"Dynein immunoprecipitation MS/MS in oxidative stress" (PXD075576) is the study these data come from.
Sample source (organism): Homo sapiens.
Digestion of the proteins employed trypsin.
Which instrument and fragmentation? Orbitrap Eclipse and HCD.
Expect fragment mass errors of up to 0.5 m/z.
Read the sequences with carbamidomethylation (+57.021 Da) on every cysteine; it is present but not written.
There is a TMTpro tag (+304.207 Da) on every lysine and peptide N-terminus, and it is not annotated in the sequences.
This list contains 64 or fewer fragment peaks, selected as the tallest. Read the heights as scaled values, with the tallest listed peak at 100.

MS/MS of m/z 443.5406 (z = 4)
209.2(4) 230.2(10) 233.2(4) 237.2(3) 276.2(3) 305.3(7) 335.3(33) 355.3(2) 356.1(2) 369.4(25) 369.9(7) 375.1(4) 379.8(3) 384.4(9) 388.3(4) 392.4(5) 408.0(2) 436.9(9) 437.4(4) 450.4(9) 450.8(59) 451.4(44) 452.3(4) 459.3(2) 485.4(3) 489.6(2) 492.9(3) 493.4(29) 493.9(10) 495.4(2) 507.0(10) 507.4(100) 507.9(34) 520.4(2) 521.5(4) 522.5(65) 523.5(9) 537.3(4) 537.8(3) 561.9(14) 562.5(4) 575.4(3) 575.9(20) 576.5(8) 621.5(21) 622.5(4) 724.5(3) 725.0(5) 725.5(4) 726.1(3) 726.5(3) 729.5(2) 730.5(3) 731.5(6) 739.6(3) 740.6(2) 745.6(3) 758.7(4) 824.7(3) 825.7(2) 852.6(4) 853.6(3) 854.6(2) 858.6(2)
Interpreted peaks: 451.4 (y1 +K), 522.5 (y2 +A), 621.5 (y3 +V), 379.8 (y4²⁺ +H), 369.4 (b1²⁺ +K), 450.8 (b2²⁺ +Y), 507.4 (b3²⁺ +I), 575.9 (b4²⁺ +H), 384.4 (b4³⁺), 452.3 (y1+i), 523.5 (y2+i), 622.5 (y3+i)
Best match: KYIHVAK
Confidence in the match: 0.99
Modifications: only the fixed ones; Molecular formula: C65[13C]21H142N14[15N]6O18; Calculated mass: 1770.1338 Da; Precursor error: -0.3 ppm; Explained intensity: 54%; Cleavages seen: 6 of 6; Observed mass: 1770.133 Da; Residues whose order the peaks leave open: none